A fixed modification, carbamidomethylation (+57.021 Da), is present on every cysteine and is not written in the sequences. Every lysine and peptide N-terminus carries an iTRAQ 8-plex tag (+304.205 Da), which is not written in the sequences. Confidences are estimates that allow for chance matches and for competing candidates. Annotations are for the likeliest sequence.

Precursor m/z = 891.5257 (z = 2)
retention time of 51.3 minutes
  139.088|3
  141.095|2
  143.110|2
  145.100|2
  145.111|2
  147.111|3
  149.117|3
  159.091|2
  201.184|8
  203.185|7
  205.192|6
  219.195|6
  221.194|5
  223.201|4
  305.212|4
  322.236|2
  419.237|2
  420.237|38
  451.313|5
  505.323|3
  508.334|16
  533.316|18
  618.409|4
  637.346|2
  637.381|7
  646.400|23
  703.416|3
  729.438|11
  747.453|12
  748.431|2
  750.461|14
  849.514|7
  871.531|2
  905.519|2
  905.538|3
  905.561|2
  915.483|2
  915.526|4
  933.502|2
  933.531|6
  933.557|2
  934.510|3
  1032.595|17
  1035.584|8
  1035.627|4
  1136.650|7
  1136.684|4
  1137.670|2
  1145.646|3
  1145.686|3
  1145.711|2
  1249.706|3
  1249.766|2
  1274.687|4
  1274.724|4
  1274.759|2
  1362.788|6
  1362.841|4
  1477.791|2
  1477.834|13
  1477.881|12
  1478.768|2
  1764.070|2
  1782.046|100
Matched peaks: [(159.09, "immonium W"), (305.21, "cleaved tag"), (420.24, "b1"), (451.31, "y1"), (505.32, "a2"), (508.33, "y2"), (533.32, "b2"), (618.41, "a3"), (637.38, "y3"), (646.40, "b3"), (729.44, "b4-18"), (747.45, "b4"), (750.46, "y4"), (849.51, "y5"), (905.54, "a5"), (915.53, "b5-18"), (933.53, "b5"), (1032.60, "b6"), (1035.63, "y6"), (1136.65, "y7"), (1145.69, "b7"), (1249.77, "y8"), (1274.72, "b8"), (1362.84, "y9"), (1782.05, "precursor")]
Putative IDs: {"DLLTWVLEGK": "99%"}
Modified residues: only the fixed ones | Elemental formula: C69[13C]14H136N18[15N]2O22 | Calculated monoisotopic mass: 1781.0548 Da | Intensity explained: 69% | Bond coverage: 9 of 9 | Protein: Prostaglandin reductase 1 (PTGR1, A0ABI7WG65) | Organism: Felis catus | Stretches of unproven order: none

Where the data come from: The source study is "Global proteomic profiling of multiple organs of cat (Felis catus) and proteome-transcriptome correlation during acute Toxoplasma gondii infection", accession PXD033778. This sample is of Felis catus origin. Sample details: time: 7 days post-infection. Proteolysis: trypsin. The mass spectrometer was TripleTOF 5600.